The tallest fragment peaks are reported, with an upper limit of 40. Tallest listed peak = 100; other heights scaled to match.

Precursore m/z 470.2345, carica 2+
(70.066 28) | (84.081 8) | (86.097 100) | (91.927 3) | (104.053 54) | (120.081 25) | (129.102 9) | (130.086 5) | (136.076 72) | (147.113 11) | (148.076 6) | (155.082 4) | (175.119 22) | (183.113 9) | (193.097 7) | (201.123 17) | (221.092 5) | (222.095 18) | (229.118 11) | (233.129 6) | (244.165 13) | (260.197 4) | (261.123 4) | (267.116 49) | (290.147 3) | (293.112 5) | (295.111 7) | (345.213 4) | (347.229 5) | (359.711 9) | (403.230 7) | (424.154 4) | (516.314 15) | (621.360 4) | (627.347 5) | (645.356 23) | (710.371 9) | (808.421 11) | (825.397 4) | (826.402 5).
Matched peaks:
175.119 → y1
290.147 → y2
403.230 → y3
516.314 → y4
645.356 → y5
808.421 → y6
295.111 → b2
424.154 → b3
627.347 → y5-18
267.116 → a2
201.123 → LD-28 internal
229.118 → LD internal
293.112 → YE internal
86.097 → L/I immonium
104.053 → M immonium
136.076 → Y immonium
Call: MYEILDR (near certain)
Chemical formula: C41H66N10O13S | Calculated monoisotopic mass: 938.4532 Da | Intensity explained: 66% | Organism: Thermoclostridium stercorarium | Measured neutral mass: 938.454 Da

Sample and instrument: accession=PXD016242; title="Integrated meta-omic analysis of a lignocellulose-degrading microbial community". Proteins were digested with trypsin. Measured on Q Exactive (HCD).